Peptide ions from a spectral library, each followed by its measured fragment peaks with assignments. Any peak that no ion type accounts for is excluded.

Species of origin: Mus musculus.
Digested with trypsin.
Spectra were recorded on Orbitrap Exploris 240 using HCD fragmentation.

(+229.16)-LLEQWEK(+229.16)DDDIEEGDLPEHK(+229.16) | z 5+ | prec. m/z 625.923
peak 899.500 9 "b5"
peak 865.940 67 "b10^2+"
peak 857.430 17 "b10-17^2+"
peak 739.418 100 "y4"
peak 713.428 68 "b4"
peak 703.334 31 "int(K(+229.16)DDD)"
peak 685.433 12 "a4"
peak 642.368 23 "y3"
peak 641.817 16 "y9^2+"
peak 632.812 9 "y9-18^2+"
peak 585.372 72 "b3"
peak 577.297 15 "y8^2+"
peak 568.292 9 "y8-18^2+"
peak 557.378 10 "a3"
peak 513.327 53 "y2"
peak 512.777 18 "y7^2+"
peak 456.331 45 "b2"
peak 426.754 24 "y5^2+"
peak 376.270 45 "y1"
peak 370.213 61 "y4^2+"
peak 343.249 33 "b1"
peak 321.687 8 "y3^2+"
peak 315.254 10 "a1"
peak 312.682 12 "y3-18^2+"
peak 302.094 11 "int(EGD)"
peak 284.083 9 "int(EGD-18)"
peak 257.167 34 "y2^2+"
peak 230.166 46 "whole tag"
peak 227.099 9 "int(PE)"
peak 199.105 10 "int(PE-28)"
peak 159.089 86 "imm(W)"
peak 110.070 15 "imm(H)"
Est. probability: 0.99

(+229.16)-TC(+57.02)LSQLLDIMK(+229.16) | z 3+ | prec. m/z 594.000
peak 932.495 43 "b6"
peak 819.410 79 "b5"
peak 801.401 20 "b5-18"
peak 791.413 29 "a5"
peak 735.415 66 "y4"
peak 691.351 43 "b4"
peak 620.390 47 "y3"
peak 604.322 30 "b3"
peak 576.327 18 "a3"
peak 507.308 95 "y2"
peak 491.241 54 "b2"
peak 376.270 100 "y1"
peak 201.120 19 "int(LS)"
peak 133.041 17 "imm(C(cam))"
Est. probability: 0.99

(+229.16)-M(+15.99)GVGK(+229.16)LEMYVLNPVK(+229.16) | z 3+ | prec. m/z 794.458
peak 1125.685 9 "b7-64"
peak 1003.083 8 "y14^2+"
peak 898.579 13 "y6"
peak 848.467 9 "b11^2+"
peak 799.510 40 "y5"
peak 791.926 12 "b10^2+"
peak 773.122 52 "prec-64^3+"
peak 742.393 29 "b9^2+"
peak 686.427 49 "y4"
peak 669.400 8 "y4-17"
peak 660.865 18 "b8^2+"
peak 595.345 12 "b7^2+"
peak 572.388 100 "y3"
peak 475.336 14 "y2"
peak 376.269 59 "y1"
peak 230.167 65 "whole tag"
peak 136.074 16 "imm(Y)"
Est. probability: 0.98